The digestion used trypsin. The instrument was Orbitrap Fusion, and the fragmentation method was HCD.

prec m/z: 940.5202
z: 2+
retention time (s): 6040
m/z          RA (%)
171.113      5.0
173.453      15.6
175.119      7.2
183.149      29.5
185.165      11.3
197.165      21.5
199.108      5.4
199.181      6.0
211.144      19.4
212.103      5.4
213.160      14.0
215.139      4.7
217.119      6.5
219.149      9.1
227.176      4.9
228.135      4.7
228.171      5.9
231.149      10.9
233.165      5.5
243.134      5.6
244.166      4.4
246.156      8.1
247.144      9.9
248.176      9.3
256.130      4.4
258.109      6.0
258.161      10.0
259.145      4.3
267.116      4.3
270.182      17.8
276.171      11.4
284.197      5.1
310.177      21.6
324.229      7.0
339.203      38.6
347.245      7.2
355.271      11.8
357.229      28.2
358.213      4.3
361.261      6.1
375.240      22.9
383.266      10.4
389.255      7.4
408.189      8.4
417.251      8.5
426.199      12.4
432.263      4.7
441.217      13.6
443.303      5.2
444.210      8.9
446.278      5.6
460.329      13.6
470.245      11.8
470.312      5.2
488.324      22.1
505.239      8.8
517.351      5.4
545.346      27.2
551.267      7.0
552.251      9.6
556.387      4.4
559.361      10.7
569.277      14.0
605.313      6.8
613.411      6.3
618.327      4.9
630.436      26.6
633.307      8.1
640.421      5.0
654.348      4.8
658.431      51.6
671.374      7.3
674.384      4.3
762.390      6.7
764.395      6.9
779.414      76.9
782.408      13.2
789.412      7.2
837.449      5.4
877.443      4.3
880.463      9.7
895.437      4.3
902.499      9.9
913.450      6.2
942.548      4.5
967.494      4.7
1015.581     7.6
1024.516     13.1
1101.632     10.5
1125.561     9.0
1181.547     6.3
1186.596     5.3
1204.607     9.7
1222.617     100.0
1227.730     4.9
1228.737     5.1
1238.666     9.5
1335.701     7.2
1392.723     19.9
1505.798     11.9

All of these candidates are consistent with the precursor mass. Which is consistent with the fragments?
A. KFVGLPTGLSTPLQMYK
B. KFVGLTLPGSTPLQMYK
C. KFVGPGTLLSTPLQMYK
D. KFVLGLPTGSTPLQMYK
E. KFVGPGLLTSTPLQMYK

Option D, KFVLGLPTGSTPLQMYK.

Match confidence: secure
Fragment assignments: y11 at 1222.617; y6 at 779.414; b6 at 658.431; int. PLQ at 339.203; int. LP-CO at 183.149; b3-H2O at 357.229; b5 at 545.346; a6 at 630.436; b3 at 375.240; b4 at 488.324; y2 at 310.177; y13 at 1392.723; int. LP at 211.144; int. VLG at 270.182; int. VL at 213.160; y4 at 569.277; a4 at 460.329; y3 at 441.217; y9 at 1024.516; y14 at 1505.798; int. PLQM at 470.245; b2 at 276.171; int. VL-CO at 185.165; b11 at 1101.632; int. VLGL at 383.266; b2-H2O at 258.161; int. FV at 247.144; y7 at 880.463; y11-H2O at 1204.607; y4-NH3 at 552.251; a2 at 248.176; int. FV-CO at 219.149; y10 at 1125.561; int. PTGST at 444.210; int. FVLG at 417.251; int. PLQMY at 633.307; a3 at 347.245; y12 at 1335.701; y4-H2O at 551.267; y6-NH3 at 762.390; a5 at 517.351; int. PT at 199.108; b4-H2O at 470.312; int. LGL at 284.197; int. LG at 171.113; b6-H2O at 640.421; y8 at 967.494; int. PTG at 256.130; b3-NH3 at 358.213; b2-NH3 at 259.145